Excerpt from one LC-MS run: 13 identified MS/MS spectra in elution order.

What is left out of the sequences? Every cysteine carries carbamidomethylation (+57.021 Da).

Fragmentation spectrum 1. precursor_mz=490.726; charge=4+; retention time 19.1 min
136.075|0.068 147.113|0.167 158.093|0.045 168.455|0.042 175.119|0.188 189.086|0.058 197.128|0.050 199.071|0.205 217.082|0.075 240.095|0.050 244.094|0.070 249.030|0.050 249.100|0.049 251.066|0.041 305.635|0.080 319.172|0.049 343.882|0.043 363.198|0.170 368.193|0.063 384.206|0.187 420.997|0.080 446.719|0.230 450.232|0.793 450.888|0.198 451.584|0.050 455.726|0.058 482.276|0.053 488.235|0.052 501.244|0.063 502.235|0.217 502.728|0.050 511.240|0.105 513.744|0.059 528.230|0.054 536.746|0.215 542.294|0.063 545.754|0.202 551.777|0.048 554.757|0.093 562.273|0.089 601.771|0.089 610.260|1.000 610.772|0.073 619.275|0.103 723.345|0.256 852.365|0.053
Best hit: EGKAPHESGQSELCSSTR (confidence 90%)
Peak identities:
y1	175.119
y3	363.198
y4	450.232
y5	610.260
y5++	305.635
y6	723.345
b10++	511.240
b11++	554.757
b12++	619.275
b13+++	450.888
y1-NH3	158.093
b4-H2O	368.193
b10-H2O++	502.235
b10-NH3++	502.728
b11-H2O++	545.754
b12-NH3++	610.772
ST internal	189.086
ES-H2O internal	199.071
ES internal	217.082

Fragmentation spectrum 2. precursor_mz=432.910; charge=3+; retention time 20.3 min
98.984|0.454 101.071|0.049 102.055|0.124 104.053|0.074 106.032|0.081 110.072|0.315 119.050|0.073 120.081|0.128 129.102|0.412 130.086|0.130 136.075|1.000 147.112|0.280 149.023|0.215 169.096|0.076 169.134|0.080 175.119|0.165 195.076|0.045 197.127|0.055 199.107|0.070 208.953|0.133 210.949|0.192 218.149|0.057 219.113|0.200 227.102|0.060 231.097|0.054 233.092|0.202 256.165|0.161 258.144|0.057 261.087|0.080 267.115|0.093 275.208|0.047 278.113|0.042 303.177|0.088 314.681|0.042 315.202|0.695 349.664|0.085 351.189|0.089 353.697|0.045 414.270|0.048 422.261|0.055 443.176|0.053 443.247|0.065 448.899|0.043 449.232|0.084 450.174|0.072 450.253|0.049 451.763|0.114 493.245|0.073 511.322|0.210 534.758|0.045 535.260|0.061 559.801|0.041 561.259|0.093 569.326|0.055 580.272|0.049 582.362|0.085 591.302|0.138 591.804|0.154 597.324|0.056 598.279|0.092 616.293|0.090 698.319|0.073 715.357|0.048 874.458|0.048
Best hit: EKAESAVAPVPAK (confidence 99%)
Peak identities:
y1	147.112
y2	218.149
y3	315.202
y4	414.270
y5	511.322
y5++	256.165
y6	582.362
b2	258.144
b6	616.293
b7	715.357
y1-H2O	129.102
y1-NH3	130.086
b6-H2O	598.279
a1	102.055
Apparently also in the isolation window: RGHVFHEEQR (3+), giving y1 175.119, y2 303.177, b3 351.189, b4 450.253, y4 561.259, b5 597.324, y5 698.319

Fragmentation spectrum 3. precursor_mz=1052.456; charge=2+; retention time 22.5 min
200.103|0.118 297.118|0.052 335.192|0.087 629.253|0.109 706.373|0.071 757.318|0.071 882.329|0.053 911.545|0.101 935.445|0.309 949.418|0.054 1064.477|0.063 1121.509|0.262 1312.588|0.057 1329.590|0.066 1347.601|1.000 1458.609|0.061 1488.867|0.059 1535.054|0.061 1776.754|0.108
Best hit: GAAQGDEQPEGEGGDGNSLSTK (confidence 90%)
Peak identities:
y3	335.192
y7	706.373
y10	935.445
y11	1064.477
y12	1121.509
y14	1347.601
y18	1776.754
b3	200.103
b7	629.253
b8	757.318
y14-H2O	1329.590

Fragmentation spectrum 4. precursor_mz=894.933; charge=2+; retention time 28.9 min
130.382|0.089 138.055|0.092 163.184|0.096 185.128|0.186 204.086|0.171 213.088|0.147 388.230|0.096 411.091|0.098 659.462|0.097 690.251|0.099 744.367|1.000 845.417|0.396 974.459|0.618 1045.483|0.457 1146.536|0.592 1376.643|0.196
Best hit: LAVETETAETPSGDAAAR (confidence 90%)
Peak identities:
y4	388.230
y9	845.417
y10	974.459
y11	1045.483
y12	1146.536
y14	1376.643
b2	185.128
b7	744.367

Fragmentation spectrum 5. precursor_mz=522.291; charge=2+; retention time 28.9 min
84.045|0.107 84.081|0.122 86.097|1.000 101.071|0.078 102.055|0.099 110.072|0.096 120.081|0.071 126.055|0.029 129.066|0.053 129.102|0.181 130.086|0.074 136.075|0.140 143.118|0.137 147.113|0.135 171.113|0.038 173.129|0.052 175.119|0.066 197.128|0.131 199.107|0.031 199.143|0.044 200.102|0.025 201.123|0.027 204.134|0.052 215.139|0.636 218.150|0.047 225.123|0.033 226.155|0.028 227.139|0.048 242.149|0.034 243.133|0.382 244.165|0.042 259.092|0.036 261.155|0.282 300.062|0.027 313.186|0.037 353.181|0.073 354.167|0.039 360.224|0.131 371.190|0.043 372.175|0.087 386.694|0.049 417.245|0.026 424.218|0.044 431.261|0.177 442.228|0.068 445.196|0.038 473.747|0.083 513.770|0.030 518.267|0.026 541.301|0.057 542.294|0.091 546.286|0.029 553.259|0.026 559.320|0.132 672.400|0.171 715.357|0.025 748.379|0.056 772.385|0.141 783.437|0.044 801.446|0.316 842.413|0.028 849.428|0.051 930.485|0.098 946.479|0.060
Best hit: LEELQAVGGK (confidence 99%)
Peak identities:
y1	147.113
y2	204.134
y3	261.155
y4	360.224
y5	431.261
y6	559.320
y7	672.400
y8	801.446
y9	930.485
b2	243.133
b3	372.175
y1-H2O	129.102
y1-NH3	130.086
y6-NH3	542.294
b2-H2O	225.123
b3-H2O	354.167
a2	215.139
AV-CO internal	143.118
AV internal	171.113
QA internal	200.102
LQ internal	242.149
EE internal	259.092
LQA internal	313.186
ELQ-H2O internal	353.181
ELQ internal	371.190
ELQA internal	442.228
E-H2O immonium	84.045
K-NH3 immonium	84.081
L/I immonium	86.097
Q immonium	101.071
E immonium	102.055

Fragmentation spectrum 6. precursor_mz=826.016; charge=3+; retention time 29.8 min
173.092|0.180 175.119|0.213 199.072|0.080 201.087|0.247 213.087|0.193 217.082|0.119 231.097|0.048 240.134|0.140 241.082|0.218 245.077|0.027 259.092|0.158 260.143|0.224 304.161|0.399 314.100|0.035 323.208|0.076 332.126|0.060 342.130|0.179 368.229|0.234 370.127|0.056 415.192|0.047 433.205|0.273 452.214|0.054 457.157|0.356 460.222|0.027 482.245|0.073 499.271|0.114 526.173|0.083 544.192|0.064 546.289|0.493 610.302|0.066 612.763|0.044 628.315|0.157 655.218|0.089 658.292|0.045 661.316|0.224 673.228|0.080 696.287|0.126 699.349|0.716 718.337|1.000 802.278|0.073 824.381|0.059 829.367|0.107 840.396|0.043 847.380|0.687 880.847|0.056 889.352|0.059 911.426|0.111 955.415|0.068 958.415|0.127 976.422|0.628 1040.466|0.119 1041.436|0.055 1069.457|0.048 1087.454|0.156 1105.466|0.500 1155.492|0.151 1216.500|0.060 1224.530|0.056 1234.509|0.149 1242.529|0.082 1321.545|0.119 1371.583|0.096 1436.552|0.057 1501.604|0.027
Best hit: AEMKPAAPDEDSEEEEGDLEER (confidence 99%)
Peak identities:
y1	175.119
y2	304.161
y3	433.205
y4	546.289
y5	661.316
y6	718.337
y7	847.380
y8	976.422
y9	1105.466
y10	1234.509
y11	1321.545
y12	1436.552
y15++	889.352
b2	201.087
b3	332.126
b4	460.222
b6	628.315
b7	699.349
b9	911.426
b10	1040.466
b11	1155.492
b12	1242.529
b13	1371.583
y3-H2O	415.192
y7-H2O	829.367
y8-H2O	958.415
y9-H2O	1087.454
y10-H2O	1216.500
b6-H2O	610.302
b12-H2O	1224.530
b12-H2O++	612.763
a2	173.092
SE-H2O internal	199.072
PD internal	213.087
SE internal	217.082
EE-CO internal	231.097
PAA internal	240.134
EE-H2O internal	241.082
DE internal	245.077
EE internal	259.092
MK internal	260.143
PDE internal	342.130
KPAA internal	368.229
PAAPD internal	452.214
PDED internal	457.157
PDEDS internal	544.192
PDEDSE internal	673.228

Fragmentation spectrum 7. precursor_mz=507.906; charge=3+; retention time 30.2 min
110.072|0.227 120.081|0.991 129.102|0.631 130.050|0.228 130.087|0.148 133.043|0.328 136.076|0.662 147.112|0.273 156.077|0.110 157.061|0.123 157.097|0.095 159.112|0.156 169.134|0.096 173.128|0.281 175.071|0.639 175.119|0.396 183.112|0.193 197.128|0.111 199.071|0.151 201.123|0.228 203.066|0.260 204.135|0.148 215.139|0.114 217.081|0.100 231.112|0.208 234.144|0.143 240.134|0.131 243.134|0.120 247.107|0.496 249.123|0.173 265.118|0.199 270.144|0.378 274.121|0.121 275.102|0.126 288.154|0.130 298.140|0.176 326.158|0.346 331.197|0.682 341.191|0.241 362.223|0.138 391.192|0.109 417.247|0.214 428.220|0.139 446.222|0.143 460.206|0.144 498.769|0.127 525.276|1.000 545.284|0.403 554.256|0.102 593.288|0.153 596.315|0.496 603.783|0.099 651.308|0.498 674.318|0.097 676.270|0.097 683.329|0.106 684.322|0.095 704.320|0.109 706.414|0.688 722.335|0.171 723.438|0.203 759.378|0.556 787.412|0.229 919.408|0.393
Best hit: DSISSLCYAPSHGK (confidence 99%)
Peak identities:
y1	147.112
y2	204.135
y3	341.191
y4	428.220
y5	525.276
y6	596.315
y7	759.378
y8	919.408
y8++	460.206
y11++	603.783
b2	203.066
y1-H2O	129.102
y1-NH3	130.087
b3-H2O	298.140
a2	175.071
a3	288.154
H immonium	110.072
C(cam) immonium	133.043
Y immonium	136.076

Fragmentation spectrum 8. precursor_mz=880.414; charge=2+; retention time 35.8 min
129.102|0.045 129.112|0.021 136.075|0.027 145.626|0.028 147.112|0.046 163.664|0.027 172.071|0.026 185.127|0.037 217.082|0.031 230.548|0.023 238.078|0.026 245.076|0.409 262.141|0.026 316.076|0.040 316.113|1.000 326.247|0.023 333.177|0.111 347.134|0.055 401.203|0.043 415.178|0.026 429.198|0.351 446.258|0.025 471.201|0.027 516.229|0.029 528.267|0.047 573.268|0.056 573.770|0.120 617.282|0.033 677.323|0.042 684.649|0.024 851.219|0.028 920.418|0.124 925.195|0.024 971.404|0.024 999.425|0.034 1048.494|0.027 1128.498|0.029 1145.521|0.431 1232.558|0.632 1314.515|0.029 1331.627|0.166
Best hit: DEALVSPQGGECALADK (confidence 99%)
Peak identities:
y1	147.112
y2	262.141
y3	333.177
y4	446.258
y6	677.323
y9	920.418
y10	1048.494
y11	1145.521
y11++	573.268
y12	1232.558
y13	1331.627
b2	245.076
b3	316.113
b4	429.198
b5	528.267
y1-H2O	129.102
y10-NH3++	516.229
y11-NH3	1128.498
a2	217.082
a4	401.203
AL internal	185.127

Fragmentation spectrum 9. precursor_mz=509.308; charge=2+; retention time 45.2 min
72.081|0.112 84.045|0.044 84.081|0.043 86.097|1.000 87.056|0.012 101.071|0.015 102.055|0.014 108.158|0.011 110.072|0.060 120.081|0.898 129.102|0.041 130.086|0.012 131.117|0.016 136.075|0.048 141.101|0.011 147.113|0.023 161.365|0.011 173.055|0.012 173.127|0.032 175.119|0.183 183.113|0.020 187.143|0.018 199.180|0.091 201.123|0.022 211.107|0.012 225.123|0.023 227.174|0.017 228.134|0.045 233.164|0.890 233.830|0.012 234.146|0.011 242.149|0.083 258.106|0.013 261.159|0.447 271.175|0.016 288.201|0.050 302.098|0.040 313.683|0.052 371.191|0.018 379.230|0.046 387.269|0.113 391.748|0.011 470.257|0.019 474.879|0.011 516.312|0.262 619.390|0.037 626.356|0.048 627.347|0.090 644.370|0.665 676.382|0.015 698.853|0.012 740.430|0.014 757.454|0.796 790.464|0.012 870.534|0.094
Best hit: FLIQEVIR (confidence 99%)
Peak identities:
y1	175.119
y2	288.201
y3	387.269
y4	516.312
y5	644.370
y6	757.454
y6++	379.230
y7	870.534
b2	261.159
y2-NH3	271.175
y5-H2O	626.356
y5-NH3	627.347
y5-H2O++	313.683
y6-NH3	740.430
a2	233.164
LI-CO internal	199.180
LI internal	227.174
IQ internal	242.149
QE internal	258.106
IQE internal	371.191
IQEV internal	470.257
V immonium	72.081
E-H2O immonium	84.045
L/I immonium	86.097
Q immonium	101.071
E immonium	102.055
F immonium	120.081

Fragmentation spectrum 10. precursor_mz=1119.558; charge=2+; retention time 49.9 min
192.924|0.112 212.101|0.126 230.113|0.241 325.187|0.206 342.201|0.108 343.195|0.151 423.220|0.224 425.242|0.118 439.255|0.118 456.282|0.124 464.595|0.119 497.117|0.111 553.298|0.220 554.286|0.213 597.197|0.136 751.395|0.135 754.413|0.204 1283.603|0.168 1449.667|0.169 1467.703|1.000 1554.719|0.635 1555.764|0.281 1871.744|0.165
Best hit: QTLLDLSPSSGTSEASQIFEK (confidence 90%)
Peak identities:
y3	423.220
y6	751.395
y12	1283.603
y14	1467.703
y15	1554.719
b2	230.113
b3	343.195
b4	456.282
y14-H2O	1449.667
b2-H2O	212.101
b3-H2O	325.187
b4-NH3	439.255
b5-H2O	553.298
b5-NH3	554.286
LLD internal	342.201

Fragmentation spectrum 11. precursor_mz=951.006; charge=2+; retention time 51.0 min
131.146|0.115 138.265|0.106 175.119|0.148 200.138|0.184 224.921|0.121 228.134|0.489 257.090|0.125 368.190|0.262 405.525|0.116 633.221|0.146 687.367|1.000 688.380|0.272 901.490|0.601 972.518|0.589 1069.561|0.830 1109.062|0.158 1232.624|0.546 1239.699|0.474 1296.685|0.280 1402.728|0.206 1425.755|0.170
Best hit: LSFGAEGPGLAPAFNIPSR (confidence 90%)
Peak identities:
y1	175.119
y8	901.490
y9	972.518
y12	1239.699
y13	1296.685
y14	1425.755

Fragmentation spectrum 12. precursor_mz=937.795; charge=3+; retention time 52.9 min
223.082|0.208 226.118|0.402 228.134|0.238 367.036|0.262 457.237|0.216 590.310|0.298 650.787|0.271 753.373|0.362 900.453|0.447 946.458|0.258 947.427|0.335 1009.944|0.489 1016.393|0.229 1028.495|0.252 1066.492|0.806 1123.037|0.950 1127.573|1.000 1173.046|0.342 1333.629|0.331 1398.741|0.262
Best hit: VGAVEDKDNQEDLASLVQFYSTASPK (confidence 90%)
Peak identities:
y6	590.310
y7	753.373
y8	900.453
y9	1028.495
y10	1127.573
y13	1398.741
b3	228.134
b12++	650.787

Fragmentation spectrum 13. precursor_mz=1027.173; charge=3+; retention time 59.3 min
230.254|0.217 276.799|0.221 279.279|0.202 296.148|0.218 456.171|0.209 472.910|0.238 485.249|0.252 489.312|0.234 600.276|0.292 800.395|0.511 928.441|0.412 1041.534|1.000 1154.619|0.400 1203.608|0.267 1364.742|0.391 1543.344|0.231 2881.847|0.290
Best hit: STTLANDPCVEALGGDNPLLIQTVDFYR (confidence 90%)
Peak identities:
y3	485.249
y4	600.276
y6	800.395
y7	928.441
y8	1041.534
y9	1154.619
y11	1364.742

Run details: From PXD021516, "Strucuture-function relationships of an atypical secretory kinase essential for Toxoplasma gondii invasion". The sample material stems from Toxoplasma gondii GT1. Digestion protease: trypsin. Acquired on Q Exactive Plus.